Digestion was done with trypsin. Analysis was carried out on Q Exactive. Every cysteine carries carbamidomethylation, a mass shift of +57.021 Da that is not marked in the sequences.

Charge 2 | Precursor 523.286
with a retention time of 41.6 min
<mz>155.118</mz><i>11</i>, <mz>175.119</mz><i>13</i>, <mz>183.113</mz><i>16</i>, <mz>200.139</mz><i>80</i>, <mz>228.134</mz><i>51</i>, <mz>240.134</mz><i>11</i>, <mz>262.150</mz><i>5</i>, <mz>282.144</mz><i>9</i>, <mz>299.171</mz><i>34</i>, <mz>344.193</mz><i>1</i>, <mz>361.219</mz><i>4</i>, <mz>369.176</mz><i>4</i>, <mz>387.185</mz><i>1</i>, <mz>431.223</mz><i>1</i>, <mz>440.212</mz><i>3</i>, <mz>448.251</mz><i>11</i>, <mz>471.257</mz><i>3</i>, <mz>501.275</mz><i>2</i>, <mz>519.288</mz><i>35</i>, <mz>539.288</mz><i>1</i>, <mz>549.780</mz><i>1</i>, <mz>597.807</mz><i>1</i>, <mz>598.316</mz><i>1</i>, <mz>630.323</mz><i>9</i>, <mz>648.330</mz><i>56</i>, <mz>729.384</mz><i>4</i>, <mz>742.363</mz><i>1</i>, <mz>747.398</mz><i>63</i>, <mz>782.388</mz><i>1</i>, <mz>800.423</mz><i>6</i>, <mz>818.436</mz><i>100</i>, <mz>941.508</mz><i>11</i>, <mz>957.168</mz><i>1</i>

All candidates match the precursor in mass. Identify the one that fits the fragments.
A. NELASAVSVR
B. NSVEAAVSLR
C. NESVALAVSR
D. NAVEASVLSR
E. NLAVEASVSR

E

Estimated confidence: near certain
Labelled peaks: y1 at 175.12; a2 at 200.14; b2 at 228.13; y2 at 262.15; b3-NH3 at 282.14; b3 at 299.17; y3-NH3 at 344.19; y3 at 361.22; int. VEAS at 387.19; y4-NH3 at 431.22; y4 at 448.25; y5-H2O at 501.28; y5 at 519.29; b6 at 598.32; y6-H2O at 630.32; y6 at 648.33; y7-H2O at 729.38; y7 at 747.40; y8-H2O at 800.42; y8 at 818.44